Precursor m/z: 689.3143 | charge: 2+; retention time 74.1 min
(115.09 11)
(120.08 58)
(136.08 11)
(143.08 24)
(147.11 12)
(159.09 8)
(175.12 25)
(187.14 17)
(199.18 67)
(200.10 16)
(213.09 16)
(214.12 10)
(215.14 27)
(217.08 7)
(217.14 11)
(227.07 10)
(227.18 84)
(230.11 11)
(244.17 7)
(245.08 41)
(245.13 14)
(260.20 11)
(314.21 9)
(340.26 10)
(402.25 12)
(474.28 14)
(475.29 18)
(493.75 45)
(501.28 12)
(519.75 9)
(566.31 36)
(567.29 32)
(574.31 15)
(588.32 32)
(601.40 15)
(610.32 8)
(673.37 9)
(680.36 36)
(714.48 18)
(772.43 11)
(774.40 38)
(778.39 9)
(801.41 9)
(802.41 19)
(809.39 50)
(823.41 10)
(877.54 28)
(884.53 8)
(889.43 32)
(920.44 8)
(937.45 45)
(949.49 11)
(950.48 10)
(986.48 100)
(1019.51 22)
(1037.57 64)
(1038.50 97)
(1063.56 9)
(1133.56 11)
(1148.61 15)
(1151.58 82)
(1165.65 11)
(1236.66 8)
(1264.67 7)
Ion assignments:
mz,ion
175.12,y1 +R
402.25,y3 +QV
588.32,y4 +W
774.40,y5 +W
889.43,y6 +D
986.48,y7 +P
493.75,y7++
245.08,b2 +ED
227.07,b2-H2O
217.08,a2
120.08,imm F
159.09,imm W
Hits:
#1 EDFPDWWQVR: 99%
Theoretical neutral mass: 1376.6149 Da
Error: -0.7 ppm
Share of listed intensity explained: 26%
Cleavages seen: 7 of 9
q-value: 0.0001
Protein's organism: Homo sapiens
Neutral mass: 1376.614 Da
Stretches of unproven order: E1-D2, Q8-V9
Apparently also in the isolation window: ILLTQENPFFR [z=2] - b2 227.18, b3 340.26, y4 566.31, y5 680.36, y6 809.39, y7 937.45, y8 1038.50, y9 1151.58, y10 1264.67

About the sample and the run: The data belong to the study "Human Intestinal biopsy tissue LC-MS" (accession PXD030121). This one is from Homo sapiens. Sample details: material: colon biopsy tissue; clinical group: severe ulcerative colitis; treatment: none (no infliximab history). Cleaved with trypsin. The mass spectrometer used was Orbitrap Exploris 480, with HCD as the fragmentation method.